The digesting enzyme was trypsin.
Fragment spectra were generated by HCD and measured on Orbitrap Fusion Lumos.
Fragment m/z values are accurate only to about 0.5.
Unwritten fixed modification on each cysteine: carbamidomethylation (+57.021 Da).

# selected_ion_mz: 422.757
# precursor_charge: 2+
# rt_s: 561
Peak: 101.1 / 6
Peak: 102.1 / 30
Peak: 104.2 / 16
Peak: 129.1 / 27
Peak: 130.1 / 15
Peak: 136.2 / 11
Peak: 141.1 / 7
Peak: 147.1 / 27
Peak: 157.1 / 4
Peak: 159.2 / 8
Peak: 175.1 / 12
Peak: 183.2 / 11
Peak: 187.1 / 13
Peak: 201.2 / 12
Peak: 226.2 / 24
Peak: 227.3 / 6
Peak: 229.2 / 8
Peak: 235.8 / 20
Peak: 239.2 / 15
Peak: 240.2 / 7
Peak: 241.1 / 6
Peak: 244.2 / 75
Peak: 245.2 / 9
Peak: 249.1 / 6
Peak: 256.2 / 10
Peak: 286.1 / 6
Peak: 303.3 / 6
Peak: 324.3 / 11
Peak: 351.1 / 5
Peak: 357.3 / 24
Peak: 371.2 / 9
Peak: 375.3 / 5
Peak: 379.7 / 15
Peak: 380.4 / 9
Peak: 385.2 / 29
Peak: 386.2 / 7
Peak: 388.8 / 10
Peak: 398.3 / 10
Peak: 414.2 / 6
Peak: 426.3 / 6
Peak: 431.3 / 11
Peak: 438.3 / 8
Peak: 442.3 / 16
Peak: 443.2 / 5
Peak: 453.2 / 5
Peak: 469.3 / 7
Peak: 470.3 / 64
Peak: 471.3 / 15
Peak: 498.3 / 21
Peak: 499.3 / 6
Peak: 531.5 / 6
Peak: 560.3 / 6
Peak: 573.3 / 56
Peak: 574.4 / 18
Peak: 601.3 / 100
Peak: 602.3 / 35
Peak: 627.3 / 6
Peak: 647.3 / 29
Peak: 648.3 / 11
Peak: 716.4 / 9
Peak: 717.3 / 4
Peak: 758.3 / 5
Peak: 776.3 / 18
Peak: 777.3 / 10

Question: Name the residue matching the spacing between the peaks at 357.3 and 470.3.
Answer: Between the peaks lies a gap of 113.0, matching leucine or isoleucine (L/I), for which the residue mass is 113.1.

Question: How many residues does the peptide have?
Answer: Number of residues: 7.

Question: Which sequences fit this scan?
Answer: KDMIIPK (confidence 85%); or RVTIMPK (confidence 10%)

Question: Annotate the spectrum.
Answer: 147.1 y1 | 244.2 y2 | 357.3 y3 | 470.3 y4 | 601.3 y5 | 716.4 y6 | 375.3 b3 | 129.1 y1-H2O | 453.2 y4-NH3 | 101.1 a1 | 573.3 a5 | 226.2 y2-H2O or b2-H2O | 235.8 y4 2+ or b4-H2O 2+ | 104.2 immonium M | 471.3 y4 M+1 | 602.3 y5 M+1 | 717.3 y6 M+1